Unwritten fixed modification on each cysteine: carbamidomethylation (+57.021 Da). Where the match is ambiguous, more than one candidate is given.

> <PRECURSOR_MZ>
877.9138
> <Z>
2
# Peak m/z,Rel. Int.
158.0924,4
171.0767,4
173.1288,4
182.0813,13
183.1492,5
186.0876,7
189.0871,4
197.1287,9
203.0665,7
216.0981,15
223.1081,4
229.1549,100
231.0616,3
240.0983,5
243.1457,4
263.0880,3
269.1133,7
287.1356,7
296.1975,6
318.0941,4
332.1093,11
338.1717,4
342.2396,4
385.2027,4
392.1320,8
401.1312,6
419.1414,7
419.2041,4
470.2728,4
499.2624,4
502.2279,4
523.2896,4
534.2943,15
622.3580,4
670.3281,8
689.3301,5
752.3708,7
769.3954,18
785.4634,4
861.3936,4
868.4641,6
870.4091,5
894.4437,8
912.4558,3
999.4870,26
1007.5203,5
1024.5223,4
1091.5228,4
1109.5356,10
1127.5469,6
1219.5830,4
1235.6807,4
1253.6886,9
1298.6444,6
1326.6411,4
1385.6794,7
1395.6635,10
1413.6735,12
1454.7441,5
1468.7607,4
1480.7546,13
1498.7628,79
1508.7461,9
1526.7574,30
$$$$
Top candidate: NANKAGNVVSSITDDSY
Chance of being right: 90%
Chemical formula: C72H115N21O30 | Calculated mass: 1753.8119 Da | Error: +0.7 ppm | Intensity explained: 14% | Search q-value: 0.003 | Measured neutral mass: 1753.813 Da | Cleavage: one end was not made by the enzyme
Annotation: 182.0813 is y1; 269.1133 is y2; 186.0876 is b2; 499.2624 is b5; 670.3281 is b7; 769.3954 is b8; 385.2027 is b8^2+; 868.4641 is b9; 752.3708 is b8-17; 1024.5223 is b11-18; 158.0924 is a2

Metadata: Species: Caenorhabditis elegans. Protein cleavage by chymotrypsin.